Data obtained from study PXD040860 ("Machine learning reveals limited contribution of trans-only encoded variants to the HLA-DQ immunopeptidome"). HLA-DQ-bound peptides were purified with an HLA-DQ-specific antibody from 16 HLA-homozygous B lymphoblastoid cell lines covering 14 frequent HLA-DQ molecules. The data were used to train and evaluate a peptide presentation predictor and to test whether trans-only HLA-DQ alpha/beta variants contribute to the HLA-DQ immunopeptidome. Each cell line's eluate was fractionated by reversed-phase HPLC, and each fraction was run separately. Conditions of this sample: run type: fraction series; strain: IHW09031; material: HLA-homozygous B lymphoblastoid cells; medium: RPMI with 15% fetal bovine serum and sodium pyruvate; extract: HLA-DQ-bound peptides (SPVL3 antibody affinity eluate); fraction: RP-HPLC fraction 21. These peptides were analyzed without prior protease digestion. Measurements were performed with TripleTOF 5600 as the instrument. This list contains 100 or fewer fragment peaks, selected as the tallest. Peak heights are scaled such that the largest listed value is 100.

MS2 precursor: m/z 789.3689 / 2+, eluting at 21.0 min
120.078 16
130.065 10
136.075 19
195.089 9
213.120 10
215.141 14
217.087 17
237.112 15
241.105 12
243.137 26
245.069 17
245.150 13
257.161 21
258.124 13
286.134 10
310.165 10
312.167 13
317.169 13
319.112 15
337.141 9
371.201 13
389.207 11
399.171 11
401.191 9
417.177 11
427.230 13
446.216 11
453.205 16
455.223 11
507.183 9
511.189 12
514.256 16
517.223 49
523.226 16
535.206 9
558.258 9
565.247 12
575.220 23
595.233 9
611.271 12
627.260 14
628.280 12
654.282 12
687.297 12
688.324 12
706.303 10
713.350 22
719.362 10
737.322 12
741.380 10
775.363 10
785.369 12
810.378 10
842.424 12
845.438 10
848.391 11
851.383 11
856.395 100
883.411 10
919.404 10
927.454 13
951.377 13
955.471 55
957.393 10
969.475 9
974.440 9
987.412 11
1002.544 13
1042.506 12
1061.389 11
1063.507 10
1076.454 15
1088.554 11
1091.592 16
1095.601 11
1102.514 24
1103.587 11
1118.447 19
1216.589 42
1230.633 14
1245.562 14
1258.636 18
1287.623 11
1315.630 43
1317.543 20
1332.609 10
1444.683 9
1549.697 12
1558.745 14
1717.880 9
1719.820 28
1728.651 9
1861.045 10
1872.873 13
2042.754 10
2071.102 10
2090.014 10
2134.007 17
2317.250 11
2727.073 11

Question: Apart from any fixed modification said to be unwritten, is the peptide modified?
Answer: Negative.

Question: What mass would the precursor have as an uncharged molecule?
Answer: Multiplying (m/z − 1.00728) by 2 gives a neutral mass of 1576.723 Da.

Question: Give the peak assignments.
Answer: b5 (514.256) | b6 (628.280) | b7 (741.380) | b8 (856.395) | b9 (955.471) | b10 (1102.514) | b11 (1216.589) | b12 (1315.630) | b13 (1444.683) | y2-H2O (245.069) | b6-NH3 (611.271) | immonium F (120.078)

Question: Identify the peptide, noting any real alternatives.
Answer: AGNDRNIDVFNVED
Posterior probability: 99%

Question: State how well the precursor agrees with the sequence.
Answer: The error is +7.3 ppm, given a calculated m/z of 789.3632.

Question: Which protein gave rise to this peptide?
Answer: Golgi membrane protein 1 (GOLM1, Q8NBJ4), residues 369 to 382.